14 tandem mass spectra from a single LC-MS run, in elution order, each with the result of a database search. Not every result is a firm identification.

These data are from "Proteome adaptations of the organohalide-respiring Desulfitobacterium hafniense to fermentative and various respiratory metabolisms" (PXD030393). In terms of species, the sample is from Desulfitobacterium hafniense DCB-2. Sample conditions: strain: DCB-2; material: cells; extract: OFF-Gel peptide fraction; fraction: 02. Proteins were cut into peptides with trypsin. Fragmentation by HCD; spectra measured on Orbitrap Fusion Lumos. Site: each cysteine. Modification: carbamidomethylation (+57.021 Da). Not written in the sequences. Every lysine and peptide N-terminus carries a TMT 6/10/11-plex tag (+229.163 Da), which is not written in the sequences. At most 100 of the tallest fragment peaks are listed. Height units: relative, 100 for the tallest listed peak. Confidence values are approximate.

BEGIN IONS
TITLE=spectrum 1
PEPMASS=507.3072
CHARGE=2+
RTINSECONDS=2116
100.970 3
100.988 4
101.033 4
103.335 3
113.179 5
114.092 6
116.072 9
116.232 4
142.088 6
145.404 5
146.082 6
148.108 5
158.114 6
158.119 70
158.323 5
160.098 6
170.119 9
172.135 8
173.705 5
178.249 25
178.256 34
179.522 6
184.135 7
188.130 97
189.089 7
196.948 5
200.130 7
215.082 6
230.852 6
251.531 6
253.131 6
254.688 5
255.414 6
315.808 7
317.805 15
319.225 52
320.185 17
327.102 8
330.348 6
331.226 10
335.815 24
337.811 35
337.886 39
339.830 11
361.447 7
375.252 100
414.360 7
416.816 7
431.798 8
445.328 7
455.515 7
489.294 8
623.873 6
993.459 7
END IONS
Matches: unidentified
Neutral mass: 1012.600 Da

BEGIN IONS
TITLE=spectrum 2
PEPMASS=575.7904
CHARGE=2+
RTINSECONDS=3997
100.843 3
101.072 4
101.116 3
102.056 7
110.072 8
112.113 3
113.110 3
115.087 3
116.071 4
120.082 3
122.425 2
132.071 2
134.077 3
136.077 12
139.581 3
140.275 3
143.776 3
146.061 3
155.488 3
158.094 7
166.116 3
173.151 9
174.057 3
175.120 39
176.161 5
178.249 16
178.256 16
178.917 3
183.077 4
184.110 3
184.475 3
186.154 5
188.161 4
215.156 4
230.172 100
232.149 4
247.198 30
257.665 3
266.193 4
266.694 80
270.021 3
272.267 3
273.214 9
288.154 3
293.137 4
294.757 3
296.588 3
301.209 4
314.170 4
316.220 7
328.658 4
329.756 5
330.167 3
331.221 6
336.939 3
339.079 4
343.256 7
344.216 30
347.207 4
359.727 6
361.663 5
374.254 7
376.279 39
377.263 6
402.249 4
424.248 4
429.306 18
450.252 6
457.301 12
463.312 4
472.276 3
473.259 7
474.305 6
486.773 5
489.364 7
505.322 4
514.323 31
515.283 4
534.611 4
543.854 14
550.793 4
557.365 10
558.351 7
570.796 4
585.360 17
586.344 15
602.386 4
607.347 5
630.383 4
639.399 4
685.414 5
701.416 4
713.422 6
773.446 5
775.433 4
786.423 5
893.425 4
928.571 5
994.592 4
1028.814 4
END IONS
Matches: unassigned
Neutral mass: 1149.566 Da

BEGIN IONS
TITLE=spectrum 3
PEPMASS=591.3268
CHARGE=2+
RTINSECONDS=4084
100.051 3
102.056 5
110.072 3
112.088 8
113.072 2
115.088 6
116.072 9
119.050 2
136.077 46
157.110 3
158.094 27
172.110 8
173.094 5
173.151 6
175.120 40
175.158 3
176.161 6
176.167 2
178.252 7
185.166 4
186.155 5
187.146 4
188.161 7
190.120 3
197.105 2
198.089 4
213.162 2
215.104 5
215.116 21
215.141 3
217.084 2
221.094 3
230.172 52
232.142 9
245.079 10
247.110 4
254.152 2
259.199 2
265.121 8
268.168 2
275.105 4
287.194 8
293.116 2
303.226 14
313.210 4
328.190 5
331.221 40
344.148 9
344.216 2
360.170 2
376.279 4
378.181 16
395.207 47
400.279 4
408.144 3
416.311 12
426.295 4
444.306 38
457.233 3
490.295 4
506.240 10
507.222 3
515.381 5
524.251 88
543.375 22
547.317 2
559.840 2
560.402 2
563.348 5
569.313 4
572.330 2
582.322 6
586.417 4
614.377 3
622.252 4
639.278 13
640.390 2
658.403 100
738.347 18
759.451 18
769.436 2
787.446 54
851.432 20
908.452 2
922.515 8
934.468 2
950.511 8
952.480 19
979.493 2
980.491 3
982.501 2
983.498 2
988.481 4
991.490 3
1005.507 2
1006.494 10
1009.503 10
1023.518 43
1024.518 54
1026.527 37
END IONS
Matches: none found
Neutral mass: 1180.639 Da

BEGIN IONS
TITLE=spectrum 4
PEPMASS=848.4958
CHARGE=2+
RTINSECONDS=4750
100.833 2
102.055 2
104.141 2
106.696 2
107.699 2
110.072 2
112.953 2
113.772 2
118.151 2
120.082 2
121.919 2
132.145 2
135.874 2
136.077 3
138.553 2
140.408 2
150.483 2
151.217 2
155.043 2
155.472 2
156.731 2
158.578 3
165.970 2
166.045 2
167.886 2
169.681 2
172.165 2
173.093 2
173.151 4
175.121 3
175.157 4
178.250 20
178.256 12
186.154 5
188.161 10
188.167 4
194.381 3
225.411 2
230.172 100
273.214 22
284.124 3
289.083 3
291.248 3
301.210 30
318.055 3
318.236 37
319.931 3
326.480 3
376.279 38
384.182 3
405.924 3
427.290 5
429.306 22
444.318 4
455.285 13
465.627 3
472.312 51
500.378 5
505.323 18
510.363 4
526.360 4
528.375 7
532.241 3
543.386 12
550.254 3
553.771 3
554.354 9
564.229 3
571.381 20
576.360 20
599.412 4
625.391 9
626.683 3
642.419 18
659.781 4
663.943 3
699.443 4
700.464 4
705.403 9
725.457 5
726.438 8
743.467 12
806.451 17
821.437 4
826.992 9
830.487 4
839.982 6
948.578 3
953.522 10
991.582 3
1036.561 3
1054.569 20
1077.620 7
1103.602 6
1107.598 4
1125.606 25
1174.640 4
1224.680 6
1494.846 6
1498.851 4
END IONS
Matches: unknown
Neutral mass: 1694.977 Da

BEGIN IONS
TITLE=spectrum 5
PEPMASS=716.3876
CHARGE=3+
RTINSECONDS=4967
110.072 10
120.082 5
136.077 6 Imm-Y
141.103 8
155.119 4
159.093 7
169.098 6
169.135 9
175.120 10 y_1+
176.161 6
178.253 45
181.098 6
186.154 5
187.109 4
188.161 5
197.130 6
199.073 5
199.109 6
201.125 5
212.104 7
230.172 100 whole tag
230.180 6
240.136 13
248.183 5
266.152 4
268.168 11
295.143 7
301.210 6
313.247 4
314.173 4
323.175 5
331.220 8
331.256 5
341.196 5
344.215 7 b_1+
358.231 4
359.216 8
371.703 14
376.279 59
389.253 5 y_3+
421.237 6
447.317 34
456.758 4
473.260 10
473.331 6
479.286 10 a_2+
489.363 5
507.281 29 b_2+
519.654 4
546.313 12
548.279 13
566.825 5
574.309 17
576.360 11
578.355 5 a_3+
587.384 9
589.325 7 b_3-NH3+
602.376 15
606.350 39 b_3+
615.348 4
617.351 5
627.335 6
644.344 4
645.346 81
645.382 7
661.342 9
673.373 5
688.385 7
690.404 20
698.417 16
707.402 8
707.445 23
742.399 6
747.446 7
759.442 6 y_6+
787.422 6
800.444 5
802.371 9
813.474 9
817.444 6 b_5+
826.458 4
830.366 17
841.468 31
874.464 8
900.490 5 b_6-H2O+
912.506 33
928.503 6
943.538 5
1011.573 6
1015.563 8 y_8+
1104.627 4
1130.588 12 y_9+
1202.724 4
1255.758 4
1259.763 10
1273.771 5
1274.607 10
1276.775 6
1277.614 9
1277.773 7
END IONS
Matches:
  NYVPNTVDQQEQILTR (0.95)
Formula: C90[13C]4H152N25[15N]O31 | Error: +8.8 ppm | Neutral mass: 2146.141 Da

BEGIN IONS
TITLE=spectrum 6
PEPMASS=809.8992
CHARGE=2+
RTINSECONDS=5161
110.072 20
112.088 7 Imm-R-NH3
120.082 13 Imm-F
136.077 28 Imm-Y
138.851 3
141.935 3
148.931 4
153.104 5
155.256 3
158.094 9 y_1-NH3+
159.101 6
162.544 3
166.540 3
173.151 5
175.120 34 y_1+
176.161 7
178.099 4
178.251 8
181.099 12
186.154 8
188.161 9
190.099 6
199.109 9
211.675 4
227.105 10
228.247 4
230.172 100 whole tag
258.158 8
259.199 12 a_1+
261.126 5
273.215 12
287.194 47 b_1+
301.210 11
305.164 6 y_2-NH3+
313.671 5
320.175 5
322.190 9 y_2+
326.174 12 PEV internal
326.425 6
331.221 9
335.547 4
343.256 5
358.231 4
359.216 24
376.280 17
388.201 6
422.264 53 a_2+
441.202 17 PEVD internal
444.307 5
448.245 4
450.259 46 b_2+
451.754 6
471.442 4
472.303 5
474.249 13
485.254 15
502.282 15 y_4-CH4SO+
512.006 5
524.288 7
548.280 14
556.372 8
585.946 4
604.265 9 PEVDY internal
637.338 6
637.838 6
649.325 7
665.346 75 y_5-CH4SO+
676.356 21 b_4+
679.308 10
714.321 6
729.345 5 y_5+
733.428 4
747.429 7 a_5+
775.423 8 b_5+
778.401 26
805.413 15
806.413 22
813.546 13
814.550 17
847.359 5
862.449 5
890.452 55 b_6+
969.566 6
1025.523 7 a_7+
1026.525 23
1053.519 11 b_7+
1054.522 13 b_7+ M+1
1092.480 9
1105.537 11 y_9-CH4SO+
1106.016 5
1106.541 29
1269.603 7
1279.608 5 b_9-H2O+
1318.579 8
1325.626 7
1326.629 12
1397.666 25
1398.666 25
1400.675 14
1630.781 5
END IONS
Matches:
  GYPEVDYPM[Oxidation]FR (0.95)
Formula: C72[13C]4H108N15[15N]O21S | Error: +8.5 ppm | Neutral mass: 1617.784 Da

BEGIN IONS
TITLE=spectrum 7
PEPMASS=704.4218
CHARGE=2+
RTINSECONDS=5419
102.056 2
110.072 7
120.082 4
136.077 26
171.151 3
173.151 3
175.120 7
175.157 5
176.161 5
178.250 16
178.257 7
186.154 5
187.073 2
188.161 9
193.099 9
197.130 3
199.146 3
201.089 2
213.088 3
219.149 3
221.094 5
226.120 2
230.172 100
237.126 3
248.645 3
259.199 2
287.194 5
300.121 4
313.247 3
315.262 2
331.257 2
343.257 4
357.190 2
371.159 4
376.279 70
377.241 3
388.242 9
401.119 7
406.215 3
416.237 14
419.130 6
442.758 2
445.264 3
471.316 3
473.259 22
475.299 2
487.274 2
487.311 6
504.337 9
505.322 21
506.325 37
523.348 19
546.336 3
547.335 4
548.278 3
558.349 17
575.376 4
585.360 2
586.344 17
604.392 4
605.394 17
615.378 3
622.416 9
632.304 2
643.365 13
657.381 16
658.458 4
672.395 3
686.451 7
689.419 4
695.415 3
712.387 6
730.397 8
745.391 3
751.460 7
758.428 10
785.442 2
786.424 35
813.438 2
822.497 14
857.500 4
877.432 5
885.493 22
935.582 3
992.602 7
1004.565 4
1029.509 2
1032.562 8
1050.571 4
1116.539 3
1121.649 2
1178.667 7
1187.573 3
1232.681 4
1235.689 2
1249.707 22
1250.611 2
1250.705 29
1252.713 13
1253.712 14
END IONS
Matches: not identified
Neutral mass: 1406.829 Da

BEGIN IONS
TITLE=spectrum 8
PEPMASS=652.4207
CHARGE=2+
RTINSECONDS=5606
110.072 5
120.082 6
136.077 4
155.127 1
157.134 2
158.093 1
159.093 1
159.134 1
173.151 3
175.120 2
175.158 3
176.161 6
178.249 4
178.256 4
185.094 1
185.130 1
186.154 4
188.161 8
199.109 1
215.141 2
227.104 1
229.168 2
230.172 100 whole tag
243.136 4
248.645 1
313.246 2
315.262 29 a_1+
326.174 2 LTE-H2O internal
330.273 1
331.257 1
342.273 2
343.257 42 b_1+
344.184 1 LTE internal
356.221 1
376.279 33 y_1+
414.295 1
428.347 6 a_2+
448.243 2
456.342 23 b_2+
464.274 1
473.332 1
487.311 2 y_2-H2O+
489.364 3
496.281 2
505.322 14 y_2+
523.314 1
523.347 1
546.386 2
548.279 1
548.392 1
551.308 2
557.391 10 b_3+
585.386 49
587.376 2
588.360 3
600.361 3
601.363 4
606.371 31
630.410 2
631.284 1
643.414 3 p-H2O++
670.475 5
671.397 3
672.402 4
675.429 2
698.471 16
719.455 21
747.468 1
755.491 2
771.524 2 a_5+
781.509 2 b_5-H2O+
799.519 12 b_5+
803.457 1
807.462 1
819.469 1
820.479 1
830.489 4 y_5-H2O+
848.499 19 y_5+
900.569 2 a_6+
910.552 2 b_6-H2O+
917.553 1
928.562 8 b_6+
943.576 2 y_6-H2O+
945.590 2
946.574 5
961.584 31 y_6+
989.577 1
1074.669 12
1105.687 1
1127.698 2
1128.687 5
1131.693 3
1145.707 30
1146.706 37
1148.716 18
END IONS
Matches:
  ILTEIEK (0.15)
  LITELEK (0.15)
  other (0.70)
Neutral mass: 1302.827 Da

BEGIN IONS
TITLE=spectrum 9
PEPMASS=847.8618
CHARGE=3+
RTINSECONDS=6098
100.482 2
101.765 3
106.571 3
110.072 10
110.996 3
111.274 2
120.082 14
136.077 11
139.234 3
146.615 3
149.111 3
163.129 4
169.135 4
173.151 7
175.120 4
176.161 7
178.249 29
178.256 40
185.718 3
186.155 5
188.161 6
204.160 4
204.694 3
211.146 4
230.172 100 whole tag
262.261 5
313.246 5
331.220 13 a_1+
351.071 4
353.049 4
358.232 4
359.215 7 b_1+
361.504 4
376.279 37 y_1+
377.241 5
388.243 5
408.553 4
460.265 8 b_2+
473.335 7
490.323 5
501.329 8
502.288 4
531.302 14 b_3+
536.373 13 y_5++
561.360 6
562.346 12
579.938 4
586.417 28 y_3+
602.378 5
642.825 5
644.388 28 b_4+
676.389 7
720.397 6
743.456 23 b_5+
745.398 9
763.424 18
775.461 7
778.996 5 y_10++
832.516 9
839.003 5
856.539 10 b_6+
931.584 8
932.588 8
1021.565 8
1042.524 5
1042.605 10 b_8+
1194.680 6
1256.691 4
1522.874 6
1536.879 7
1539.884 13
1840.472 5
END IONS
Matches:
  ETALVLEGVTIDQKPLK (0.99)
Formula: C107[13C]12H204N23[15N]3O33 | Error: +9.4 ppm | Neutral mass: 2540.564 Da

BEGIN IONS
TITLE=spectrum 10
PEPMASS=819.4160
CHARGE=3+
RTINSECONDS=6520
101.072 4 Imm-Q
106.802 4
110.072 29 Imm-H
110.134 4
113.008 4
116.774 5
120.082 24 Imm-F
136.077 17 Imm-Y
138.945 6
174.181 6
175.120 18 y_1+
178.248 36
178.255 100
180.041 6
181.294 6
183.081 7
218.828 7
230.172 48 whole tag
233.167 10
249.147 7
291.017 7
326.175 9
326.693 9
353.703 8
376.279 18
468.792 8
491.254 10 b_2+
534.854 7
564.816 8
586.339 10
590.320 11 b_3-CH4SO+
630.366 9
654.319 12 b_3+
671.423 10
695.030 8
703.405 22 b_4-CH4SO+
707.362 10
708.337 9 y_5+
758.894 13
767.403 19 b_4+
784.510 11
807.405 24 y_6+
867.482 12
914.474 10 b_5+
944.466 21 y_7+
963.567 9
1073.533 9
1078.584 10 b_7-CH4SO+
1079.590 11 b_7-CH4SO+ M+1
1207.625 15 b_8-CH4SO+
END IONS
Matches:
  M[Oxidation]NYIFLDEIQHVEQFER (0.95)
Formula: C108[13C]4H167N26[15N]O33S | Error: +8.8 ppm | Neutral mass: 2455.226 Da

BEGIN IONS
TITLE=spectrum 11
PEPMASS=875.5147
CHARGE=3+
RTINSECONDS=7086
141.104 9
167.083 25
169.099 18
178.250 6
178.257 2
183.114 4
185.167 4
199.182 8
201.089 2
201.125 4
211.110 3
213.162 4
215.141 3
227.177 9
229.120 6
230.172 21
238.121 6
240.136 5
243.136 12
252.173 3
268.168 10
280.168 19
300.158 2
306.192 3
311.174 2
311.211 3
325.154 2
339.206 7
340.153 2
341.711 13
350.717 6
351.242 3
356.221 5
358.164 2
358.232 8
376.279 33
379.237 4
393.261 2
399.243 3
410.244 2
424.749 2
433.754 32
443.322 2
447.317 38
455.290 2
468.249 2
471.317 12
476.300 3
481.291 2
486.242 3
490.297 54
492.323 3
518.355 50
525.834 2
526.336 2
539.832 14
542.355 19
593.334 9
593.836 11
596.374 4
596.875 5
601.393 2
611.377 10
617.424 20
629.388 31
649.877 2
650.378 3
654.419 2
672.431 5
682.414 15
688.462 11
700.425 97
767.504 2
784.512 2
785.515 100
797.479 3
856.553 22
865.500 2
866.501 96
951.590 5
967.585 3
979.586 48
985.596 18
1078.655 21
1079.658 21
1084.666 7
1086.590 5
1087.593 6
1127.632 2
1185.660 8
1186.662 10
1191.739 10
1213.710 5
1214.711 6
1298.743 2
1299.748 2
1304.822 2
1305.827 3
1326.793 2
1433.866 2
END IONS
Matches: not identified
Neutral mass: 2623.522 Da

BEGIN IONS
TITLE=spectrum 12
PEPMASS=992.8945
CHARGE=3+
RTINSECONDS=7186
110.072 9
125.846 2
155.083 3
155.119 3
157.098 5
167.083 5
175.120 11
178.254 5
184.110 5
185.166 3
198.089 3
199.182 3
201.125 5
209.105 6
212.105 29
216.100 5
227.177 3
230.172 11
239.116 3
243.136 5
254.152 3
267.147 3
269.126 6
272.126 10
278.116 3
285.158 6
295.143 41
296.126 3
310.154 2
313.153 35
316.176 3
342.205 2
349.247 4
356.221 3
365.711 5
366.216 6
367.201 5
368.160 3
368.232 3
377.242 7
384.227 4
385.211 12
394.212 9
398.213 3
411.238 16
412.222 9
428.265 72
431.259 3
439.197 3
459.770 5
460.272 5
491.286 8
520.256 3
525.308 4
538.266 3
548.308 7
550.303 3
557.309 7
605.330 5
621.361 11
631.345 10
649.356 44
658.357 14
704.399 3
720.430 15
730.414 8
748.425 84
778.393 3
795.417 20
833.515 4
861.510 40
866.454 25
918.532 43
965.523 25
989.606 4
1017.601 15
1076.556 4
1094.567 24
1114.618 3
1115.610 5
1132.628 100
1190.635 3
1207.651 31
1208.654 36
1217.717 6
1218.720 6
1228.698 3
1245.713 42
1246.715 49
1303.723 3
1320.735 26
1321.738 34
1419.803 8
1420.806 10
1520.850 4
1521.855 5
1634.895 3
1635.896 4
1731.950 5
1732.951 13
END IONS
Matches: no confident match
Neutral mass: 2975.662 Da

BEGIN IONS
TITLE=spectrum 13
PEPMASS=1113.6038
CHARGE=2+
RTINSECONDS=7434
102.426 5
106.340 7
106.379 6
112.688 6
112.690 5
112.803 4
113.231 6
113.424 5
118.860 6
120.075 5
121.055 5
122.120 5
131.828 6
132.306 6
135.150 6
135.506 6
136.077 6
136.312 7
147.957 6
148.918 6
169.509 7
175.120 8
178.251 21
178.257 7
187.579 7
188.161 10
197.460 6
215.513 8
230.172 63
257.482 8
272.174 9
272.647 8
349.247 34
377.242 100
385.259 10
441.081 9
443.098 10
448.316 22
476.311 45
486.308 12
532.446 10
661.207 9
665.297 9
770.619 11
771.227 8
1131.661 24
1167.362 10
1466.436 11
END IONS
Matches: unidentified
Neutral mass: 2225.193 Da

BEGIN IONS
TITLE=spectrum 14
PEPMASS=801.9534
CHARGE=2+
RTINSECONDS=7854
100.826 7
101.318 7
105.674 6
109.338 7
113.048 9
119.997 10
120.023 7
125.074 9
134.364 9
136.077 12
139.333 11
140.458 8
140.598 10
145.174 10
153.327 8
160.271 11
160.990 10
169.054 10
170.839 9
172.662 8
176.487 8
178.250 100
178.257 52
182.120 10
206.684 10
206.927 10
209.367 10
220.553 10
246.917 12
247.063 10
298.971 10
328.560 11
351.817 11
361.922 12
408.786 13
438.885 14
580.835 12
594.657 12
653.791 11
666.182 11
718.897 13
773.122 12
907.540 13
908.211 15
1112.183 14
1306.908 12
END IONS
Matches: none found
Neutral mass: 1601.892 Da